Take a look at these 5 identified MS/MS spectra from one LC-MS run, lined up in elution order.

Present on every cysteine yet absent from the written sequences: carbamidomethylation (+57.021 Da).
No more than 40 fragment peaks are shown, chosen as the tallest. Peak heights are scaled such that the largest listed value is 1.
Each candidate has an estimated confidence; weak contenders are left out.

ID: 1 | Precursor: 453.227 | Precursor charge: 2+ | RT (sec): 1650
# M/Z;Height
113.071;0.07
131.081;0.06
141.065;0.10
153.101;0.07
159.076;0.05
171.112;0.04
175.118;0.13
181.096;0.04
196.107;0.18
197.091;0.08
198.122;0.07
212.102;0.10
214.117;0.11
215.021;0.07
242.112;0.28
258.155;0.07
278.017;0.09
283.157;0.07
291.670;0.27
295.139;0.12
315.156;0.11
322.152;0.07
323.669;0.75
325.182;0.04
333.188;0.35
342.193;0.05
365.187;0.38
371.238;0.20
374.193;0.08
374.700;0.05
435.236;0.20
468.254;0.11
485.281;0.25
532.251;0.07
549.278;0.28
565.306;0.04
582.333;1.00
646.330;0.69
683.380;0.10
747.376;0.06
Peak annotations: y1 +R at 175.118 | y2 +M(+15.99) at 322.152 | y3 +L at 435.236 | y4 +N at 549.278 | y5 +P at 646.330 | y5^2 at 323.669 | y6 +T at 747.376 | y6^2 at 374.193 | b2 +GT at 159.076 | y2-CH4SO at 258.155 | y3-CH4SO at 371.238 | y4-CH4SO at 485.281 | y4-NH3 at 532.251 | y5-CH4SO at 582.333 | y5-CH4SO^2 at 291.670 | y5-NH3^2 at 315.156 | y6-CH4SO at 683.380 | y6-CH4SO^2 at 342.193 | y6-H2O^2 at 365.187 | b2-H2O at 141.065 | b3-H2O at 242.112 | a2 at 131.081 | internal PN at 212.102
Candidate: GTTPNLM(+15.99)R 0.99
Mods: oxidation on M7
Protein match: Mitochondrial brown fat uncoupling protein 1 (UCP1, P25874)
Protein positions: 176-183

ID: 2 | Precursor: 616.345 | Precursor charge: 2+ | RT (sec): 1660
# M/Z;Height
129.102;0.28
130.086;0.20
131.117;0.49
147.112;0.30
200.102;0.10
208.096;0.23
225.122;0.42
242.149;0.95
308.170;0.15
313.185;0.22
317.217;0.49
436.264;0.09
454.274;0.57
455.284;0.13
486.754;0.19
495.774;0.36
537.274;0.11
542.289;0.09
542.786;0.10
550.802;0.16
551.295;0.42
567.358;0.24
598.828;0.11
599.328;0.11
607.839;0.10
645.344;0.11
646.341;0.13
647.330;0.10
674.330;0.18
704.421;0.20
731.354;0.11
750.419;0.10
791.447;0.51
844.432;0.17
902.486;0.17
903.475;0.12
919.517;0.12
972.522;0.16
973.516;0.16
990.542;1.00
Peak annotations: y1 +K at 147.112 | y3 +GI at 317.217 | y4 +H at 454.274 | y5 +L at 567.358 | y6 +H at 704.421 | y7 +S at 791.447 | y9 +AQ at 990.542 | y9^2 at 495.774 | b2 +LQ at 242.149 | b3 +A at 313.185 | b9^2 at 486.754 | y1-H2O at 129.102 | y1-NH3 at 130.086 | y4-H2O at 436.264 | y8-NH3 at 902.486 | y9-NH3 at 973.516 | y10-H2O^2 at 550.802 | y10-NH3^2 at 551.295 | b2-NH3 at 225.122 | internal QA at 200.102 | internal LHG at 308.170
Candidate: LQAQSHLHGIK 0.99
Mods: none
Protein match: Mitochondrial brown fat uncoupling protein 1 (UCP1, P25874)
Protein positions: 141-151

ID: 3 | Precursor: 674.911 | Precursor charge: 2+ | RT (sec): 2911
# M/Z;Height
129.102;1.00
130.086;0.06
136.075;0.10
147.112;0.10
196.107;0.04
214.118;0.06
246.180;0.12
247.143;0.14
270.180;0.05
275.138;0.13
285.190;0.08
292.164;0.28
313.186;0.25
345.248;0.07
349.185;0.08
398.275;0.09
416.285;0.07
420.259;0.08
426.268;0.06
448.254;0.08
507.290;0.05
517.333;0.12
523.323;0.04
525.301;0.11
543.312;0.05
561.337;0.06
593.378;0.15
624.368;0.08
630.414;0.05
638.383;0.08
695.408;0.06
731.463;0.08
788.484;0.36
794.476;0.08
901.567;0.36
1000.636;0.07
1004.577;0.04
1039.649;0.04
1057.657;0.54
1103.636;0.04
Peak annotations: y1 +K at 147.112 | y2 +V at 246.180 | y3 +V at 345.248 | y4 +A at 416.285 | y5 +T at 517.333 | y6 +I at 630.414 | y7 +T at 731.463 | y8 +G at 788.484 | y9 +L at 901.567 | y10 +V at 1000.636 | y11 +G at 1057.657 | y12^2 +K at 593.378 | b2 +YK at 292.164 | b3 +G at 349.185 | b4 +V at 448.254 | b5 +L at 561.337 | b10 at 1004.577 | b11 +V at 1103.636 | y1-H2O at 129.102 | y1-NH3 at 130.086 | y4-H2O at 398.275 | y11-H2O at 1039.649 | b2-NH3 at 275.138 | a4 at 420.259 | internal GVL at 270.180 | internal KGV at 285.190 | immonium Y at 136.075
Candidate: YKGVLGTITAVVK 0.99
Mods: none
Protein match: Mitochondrial brown fat uncoupling protein 1 (UCP1, P25874)
Protein positions: 55-67

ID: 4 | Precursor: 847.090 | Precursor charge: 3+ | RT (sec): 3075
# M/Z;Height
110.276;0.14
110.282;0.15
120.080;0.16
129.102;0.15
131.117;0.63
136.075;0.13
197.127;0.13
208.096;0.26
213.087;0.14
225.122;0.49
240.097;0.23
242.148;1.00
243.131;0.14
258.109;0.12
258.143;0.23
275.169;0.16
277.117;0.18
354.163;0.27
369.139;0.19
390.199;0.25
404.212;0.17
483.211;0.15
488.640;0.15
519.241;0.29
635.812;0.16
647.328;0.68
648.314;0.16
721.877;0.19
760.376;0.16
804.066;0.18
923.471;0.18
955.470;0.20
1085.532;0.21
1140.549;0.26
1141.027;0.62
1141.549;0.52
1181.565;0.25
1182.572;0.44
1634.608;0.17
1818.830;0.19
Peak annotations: y2 +QK at 275.169 | y3 +E at 404.212 | y4 +D at 519.241 | y5 +K at 647.328 | y7 +YI at 923.471 | y9 +EE at 1181.565 | b2 +LQ at 242.148 | y1-H2O at 129.102 | y2-NH3 at 258.143 | y12-H2O^2 at 760.376 | y15-NH3^2 at 955.470 | y18-NH3^2 at 1140.549 | b2-NH3 at 225.122 | internal QE-H2O at 240.097 | internal EL at 243.131 | internal QE at 258.109 | internal EF at 277.117 | internal LEF at 390.199 | immonium F at 120.080 | immonium Y at 136.075 | y9 13C at 1182.572
Candidate: LQQELEFLEVQEEYIKDEQK selected as M+1 0.85 or anything else 0.15
Mods: none
Protein match: 26S proteasome regulatory subunit 6B (PSMC4, P43686)
Protein positions: 47-66

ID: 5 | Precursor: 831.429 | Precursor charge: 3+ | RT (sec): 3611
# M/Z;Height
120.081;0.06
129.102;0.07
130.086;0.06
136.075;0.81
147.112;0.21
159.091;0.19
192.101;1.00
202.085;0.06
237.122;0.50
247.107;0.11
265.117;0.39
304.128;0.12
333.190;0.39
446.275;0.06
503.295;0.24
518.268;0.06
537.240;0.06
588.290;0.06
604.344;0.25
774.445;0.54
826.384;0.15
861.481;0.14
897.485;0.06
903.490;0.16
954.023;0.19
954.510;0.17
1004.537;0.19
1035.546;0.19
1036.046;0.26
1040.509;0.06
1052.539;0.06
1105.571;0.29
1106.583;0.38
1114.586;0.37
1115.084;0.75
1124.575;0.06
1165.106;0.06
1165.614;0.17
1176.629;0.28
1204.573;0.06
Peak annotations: y1 +K at 147.112 | y2 +W at 333.190 | y3 +L at 446.275 | y4 +G at 503.295 | y5 +T at 604.344 | y7 +GL at 774.445 | y8 +E at 903.490 | y9 +T at 1004.537 | y11 +AT at 1176.629 | y15^2 at 861.481 | y17^2 +NA at 954.023 | y18^2 +Y at 1035.546 | y20^2 +GT at 1114.586 | y21^2 +T at 1165.106 | b2 +YT at 265.117 | y1-H2O at 129.102 | y1-NH3 at 130.086 | b2-H2O at 247.107 | b3-H2O at 304.128 | b9-NH3^2 at 537.240 | a2 at 237.122 | immonium Y at 136.075 | immonium W at 159.091 | y18^2 13C at 1036.046 | y20^2 13C at 1115.084 | y21^2 13C at 1165.614
Candidate: YTGTYNAYRIIATTEGLTGLWK 0.99
Mods: none
Protein match: Mitochondrial brown fat uncoupling protein 1 (UCP1, P25874)
Protein positions: 154-175

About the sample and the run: Biological source: Homo sapiens. Proteolysis was carried out with trypsin. Spectra were acquired by HCD fragmentation.